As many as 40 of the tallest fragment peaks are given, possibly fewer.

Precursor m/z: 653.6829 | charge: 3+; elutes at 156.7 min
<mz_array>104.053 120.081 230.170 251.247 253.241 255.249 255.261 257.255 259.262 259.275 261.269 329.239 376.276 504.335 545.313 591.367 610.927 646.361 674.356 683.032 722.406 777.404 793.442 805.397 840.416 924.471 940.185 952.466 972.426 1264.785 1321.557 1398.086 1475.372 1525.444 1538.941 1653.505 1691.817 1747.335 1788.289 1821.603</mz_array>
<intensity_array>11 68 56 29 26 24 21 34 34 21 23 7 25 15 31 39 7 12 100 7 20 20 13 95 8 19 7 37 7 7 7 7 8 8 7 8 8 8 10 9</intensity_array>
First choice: [TMT6plex]-VTDEMFLTAMSQK[TMT6plex]
Match probability: 0.99
PTMs: a TMT 6/10/11-plex tag on the N-terminus and a TMT 6/10/11-plex tag on K13 | Elemental formula: C80[13C]8H145N17[15N]2O26S2 | Precursor mass error: +0.5 ppm | Bond coverage: 10 of 12 | From protein: Myosin I (MGAL_10B026150, A0A8B6BZN5) | Protein's organism: Mytilus galloprovincialis | Residues the ladder does not order: T2-D3, L7-T8
Peak identities: b4+ at 674.36, b5+ at 805.40, imm F at 120.08, intact tag at 230.17, y3+ at 591.37, b6+ at 952.47, b3+ at 545.31, y1+ at 376.28, y4+ at 722.41, a5+ at 777.40, a6+ at 924.47, y2+ at 504.34, y5+ at 793.44, a4+ at 646.36, imm M at 104.05, b1+ at 329.24

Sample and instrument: Sampled organism(s): Mytilus galloprovincialis. Recorded for this sample: material: oocytes; multiplexed conditions: seawater control, DMSO 1.5 M, ethylene glycol 1.5 M, each cryoprotectant with flash freezing or monitored slow freezing; fraction: 6. Protease used: trypsin. Acquired on LTQ Orbitrap Elite.